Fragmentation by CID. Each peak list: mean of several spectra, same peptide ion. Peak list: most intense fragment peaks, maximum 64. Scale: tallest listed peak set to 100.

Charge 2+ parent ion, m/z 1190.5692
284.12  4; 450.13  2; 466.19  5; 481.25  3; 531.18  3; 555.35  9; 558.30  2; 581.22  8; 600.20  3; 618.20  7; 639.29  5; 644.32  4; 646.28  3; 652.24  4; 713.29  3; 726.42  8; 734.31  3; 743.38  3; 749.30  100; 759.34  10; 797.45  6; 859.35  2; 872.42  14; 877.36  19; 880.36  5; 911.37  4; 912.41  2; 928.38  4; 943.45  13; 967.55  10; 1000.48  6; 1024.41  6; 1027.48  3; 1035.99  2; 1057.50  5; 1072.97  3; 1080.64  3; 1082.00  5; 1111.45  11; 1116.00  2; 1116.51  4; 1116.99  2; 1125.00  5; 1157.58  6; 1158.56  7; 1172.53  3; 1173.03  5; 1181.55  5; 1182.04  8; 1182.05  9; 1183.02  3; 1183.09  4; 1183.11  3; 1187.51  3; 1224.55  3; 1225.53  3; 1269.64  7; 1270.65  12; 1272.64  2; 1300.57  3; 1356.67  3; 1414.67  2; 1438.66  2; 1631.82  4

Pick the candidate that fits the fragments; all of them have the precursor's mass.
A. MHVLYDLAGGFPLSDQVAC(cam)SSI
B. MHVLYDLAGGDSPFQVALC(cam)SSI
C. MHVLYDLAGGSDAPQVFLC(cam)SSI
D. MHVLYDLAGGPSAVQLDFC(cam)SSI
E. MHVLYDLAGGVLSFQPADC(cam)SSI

E, i.e. MHVLYDLAGGVLSFQPADC(cam)SSI. Totals of matched b and y ions: 10 for A, 11 for B, 9 for C, 9 for D and 19 for E.

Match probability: 99%
Marked peaks:
| m/z | ion |
|---|---|
| 749.30 | y7 |
| 877.36 | y8 |
| 872.42 | b7 |
| 943.45 | b8 |
| 1111.45 | y10 |
| 759.34 | b6 |
| 1182.05 | prec-NH3++ |
| 1182.04 | prec-H2O++ M+1 |
| 581.22 | y5 |
| 1269.64 | b12 |
| 618.20 | internal-PADC(cam)SS |
| 1000.48 | b9 |
| 1024.41 | y9 |
| 1125.00 | b21++ |
| 466.19 | y4 |
| 1181.55 | prec-H2O++ |
| 1057.50 | b10 |
| 1631.82 | b15 |
| 1116.51 | b21-NH3++ |
| 284.12 | internal-PAD |
| 652.24 | y6 |
| 644.32 | b5 |
| 481.25 | b4 |
| 531.18 | internal-PADC(cam)S |
| 743.38 | b14-H2O++ |
| 1224.55 | y11 |
| 1356.67 | b13 |
| 1072.97 | b20-NH3++ |
| 1116.00 | b21-H2O++ |
| 859.35 | y8-H2O |